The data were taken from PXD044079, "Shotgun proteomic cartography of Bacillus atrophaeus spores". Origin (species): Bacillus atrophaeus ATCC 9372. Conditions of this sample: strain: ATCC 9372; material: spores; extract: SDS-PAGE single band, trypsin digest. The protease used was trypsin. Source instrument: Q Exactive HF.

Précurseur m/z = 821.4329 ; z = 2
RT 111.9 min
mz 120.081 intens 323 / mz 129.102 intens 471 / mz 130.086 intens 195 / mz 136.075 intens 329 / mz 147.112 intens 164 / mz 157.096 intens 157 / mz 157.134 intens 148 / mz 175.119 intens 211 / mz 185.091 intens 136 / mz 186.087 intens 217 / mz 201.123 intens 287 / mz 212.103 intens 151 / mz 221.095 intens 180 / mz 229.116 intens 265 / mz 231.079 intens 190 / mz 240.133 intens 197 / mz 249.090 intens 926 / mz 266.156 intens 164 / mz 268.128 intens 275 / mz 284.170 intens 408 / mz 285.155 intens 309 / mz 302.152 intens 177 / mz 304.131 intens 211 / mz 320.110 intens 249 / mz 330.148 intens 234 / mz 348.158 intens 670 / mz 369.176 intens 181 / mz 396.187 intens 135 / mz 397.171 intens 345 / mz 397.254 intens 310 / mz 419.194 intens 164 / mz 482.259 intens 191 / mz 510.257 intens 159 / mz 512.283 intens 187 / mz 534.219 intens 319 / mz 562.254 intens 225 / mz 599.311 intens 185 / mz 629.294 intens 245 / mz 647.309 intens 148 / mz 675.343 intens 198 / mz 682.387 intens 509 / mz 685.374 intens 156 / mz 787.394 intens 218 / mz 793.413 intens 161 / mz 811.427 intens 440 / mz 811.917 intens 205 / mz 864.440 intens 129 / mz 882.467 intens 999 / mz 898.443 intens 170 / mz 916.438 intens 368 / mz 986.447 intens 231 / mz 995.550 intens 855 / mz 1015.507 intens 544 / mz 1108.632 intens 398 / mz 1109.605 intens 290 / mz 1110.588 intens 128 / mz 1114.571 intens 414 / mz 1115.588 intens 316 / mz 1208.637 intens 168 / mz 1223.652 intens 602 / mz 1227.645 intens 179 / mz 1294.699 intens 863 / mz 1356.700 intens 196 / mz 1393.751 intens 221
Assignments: 147.112 y1, 284.170 y2, 397.254 y3, 512.283 y4, 682.387 y6, 811.427 y7, 882.467 y8, 995.550 y9, 1108.632 y10, 1223.652 y11, 1294.699 y12, 1393.751 y13, 249.090 b2, 348.158 b3, 419.194 b4, 534.219 b5, 647.309 b6, 129.102 y1-H2O, 130.086 y1-NH3, 793.413 y7-H2O, 185.091 b2-CH4SO, 231.079 b2-H2O, 330.148 b3-H2O, 629.294 b6-H2O, 221.095 a2, 201.123 TV internal, 229.116 DI internal
Proposed sequence: M(ox)TVADIIAEGLDIHK
Posterior probability: 0.99
Mods: oxidation on M1; Formula: C71H120N18O24S; Theoretical neutral mass: 1640.8444 Da; Bonds covered: 12 of 14; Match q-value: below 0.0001; Protein match: Oligopeptide ABC transporter ATP-binding protein (BATR1942_03370, A0ABN3Z9S8); Location: 104-118; Taxon: Bacillus atrophaeus